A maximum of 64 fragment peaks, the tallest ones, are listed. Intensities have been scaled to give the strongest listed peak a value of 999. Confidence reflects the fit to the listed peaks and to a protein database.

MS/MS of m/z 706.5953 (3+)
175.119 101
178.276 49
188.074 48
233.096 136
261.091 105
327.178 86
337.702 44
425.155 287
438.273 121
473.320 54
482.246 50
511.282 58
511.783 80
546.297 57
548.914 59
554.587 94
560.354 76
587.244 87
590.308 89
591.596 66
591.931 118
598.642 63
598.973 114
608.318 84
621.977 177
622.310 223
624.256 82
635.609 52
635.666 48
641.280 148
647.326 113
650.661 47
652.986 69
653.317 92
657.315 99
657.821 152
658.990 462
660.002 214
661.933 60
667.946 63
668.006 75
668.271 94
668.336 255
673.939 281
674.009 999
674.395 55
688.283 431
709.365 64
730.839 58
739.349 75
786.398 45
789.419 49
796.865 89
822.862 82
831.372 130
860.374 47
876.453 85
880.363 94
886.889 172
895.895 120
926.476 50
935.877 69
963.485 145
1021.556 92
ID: MES[+79.9663]DS[+79.9663]DSDKSSDNSGLKR - 0.95
Modified residues: phosphorylation on S3 and phosphorylation on S5; Formula: C74H126N24O42P2S; Monoisotopic mass: 2116.7657 Da; Precursor error: -0.8 ppm; Matched intensity: 20%; Bond coverage: 10 of 17; Precursor neutral mass: 2116.764 Da; Residues the ladder does not order: M1-E2, S3-D6, S7-D8, G15-K17
Peak labels:
precursor-H3PO4^3+: 673.939
y9: 963.485
a2: 233.096
y12^2+: 647.326
b2: 261.091
y1: 175.119
y16-H3PO4^2+: 880.363
y15-H3PO4^2+: 796.865
y8: 876.453
y5: 560.354
y14-H3PO4^2+: 739.349
y10^2+: 546.297
y6: 674.395
y4: 473.320
y9^2+: 482.246
y7: 789.419
y6^2+: 337.702

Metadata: Species listed for the study: Saccharomyces cerevisiae and Homo sapiens. The sample: extract: phosphopeptides (Fe(III)-IMAC enrichment). Spectrometer: Orbitrap Fusion Lumos.